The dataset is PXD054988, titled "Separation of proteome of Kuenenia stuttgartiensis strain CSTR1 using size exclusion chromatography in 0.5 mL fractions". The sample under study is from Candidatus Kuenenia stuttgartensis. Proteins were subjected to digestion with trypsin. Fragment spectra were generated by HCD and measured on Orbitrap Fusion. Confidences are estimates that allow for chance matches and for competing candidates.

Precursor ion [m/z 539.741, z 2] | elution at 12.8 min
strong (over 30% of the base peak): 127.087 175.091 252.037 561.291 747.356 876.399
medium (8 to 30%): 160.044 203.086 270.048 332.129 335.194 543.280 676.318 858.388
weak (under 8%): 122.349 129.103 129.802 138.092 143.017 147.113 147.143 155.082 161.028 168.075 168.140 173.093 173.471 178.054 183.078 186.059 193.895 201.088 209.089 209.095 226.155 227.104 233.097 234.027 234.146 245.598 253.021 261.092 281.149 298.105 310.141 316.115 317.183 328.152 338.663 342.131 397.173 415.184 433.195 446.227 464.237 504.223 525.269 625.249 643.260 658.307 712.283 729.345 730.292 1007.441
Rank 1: AMEADPETSK (prob. 99%)
Calculated monoisotopic mass: 1077.4648 Da | Explained intensity: 67% | Cleavages seen: 9 of 9 | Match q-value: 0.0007 | Measured neutral mass: 1077.467 Da | Residues the ladder does not order: none
Fragment annotation: 147.11 y1, 234.15 y2, 335.19 y3, 464.24 y4, 561.29 y5, 281.15 y5^2, 676.32 y6, 338.66 y6^2, 747.36 y7, 876.40 y8, 1007.44 y9, 504.22 y9^2, 203.09 b2, 332.13 b3, 129.10 y1-H2O, 317.18 y3-H2O, 446.23 y4-H2O, 543.28 y5-H2O, 658.31 y6-H2O, 729.35 y7-H2O, 858.39 y8-H2O, 175.09 a2, 173.09 int(EA-CO), 183.08 int(EA-H2O), 201.09 int(EA), 209.10 int(PE-H2O), 227.10 int(PE), 233.10 int(ME-CO), 261.09 int(ME), 298.11 int(EAD-H2O), 310.14 int(PET-H2O), 316.12 int(EAD), 328.15 int(PET), 342.13 int(DPE), 415.18 int(PETS)